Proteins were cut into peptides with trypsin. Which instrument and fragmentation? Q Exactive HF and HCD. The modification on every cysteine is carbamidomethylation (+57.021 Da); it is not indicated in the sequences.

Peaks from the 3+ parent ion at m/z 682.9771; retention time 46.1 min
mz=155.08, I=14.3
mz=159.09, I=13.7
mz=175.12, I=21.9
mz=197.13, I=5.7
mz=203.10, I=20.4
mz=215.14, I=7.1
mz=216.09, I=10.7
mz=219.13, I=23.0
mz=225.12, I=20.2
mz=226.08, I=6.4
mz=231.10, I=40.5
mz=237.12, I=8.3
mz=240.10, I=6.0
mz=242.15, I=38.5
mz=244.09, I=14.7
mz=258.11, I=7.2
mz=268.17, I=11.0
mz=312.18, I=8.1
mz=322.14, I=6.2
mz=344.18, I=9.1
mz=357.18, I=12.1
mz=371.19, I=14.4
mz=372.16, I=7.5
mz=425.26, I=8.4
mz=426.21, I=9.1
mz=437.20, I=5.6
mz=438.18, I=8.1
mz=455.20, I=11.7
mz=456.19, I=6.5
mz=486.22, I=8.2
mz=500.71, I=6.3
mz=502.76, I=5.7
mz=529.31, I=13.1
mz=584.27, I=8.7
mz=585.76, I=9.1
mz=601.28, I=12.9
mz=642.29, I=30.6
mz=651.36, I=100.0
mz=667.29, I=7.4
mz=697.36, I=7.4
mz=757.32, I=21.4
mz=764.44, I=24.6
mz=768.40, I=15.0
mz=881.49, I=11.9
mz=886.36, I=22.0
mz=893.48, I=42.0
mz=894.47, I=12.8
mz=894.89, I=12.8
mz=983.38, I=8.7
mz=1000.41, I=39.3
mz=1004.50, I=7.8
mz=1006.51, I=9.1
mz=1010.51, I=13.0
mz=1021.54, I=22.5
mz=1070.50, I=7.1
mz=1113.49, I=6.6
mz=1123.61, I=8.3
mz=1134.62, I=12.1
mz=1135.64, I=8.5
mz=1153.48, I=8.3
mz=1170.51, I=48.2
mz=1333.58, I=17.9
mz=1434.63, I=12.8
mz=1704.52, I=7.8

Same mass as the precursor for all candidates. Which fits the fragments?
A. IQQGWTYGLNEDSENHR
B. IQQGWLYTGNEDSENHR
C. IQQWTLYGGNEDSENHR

IQQGWTYGLNEDSENHR, choice A. The b and y ions that match come to 15 for A, 10 for B and 9 for C.

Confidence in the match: 90%
Labelled peaks: 1170.51 -> y10; 1000.41 -> y8; 242.15 -> b2; 642.29 -> y5; 886.36 -> y7; 175.12 -> y1; 757.32 -> y6; 225.12 -> b2-NH3; 1333.58 -> y11; 159.09 -> Imm-W; 894.89 -> y15-NH3²⁺; 1434.63 -> y12; 357.18 -> internal-LNE; 426.21 -> y3; 585.76 -> y10²⁺; 983.38 -> y8-NH3; 1153.48 -> y10-NH3; 312.18 -> y2; 372.16 -> internal-QGW; 667.29 -> y11²⁺; 1113.49 -> y9; 500.71 -> y8²⁺; 322.14 -> internal-TYG
Probably co-isolated: TELQEIPEHLR, charge 2, m/z 682.86; its peaks: 231.10 -> b2; 344.18 -> b3; 425.26 -> y3; 601.28 -> b5; 651.36 -> y5; 764.44 -> y6; 893.48 -> y7; 1021.54 -> y8; 1134.62 -> y9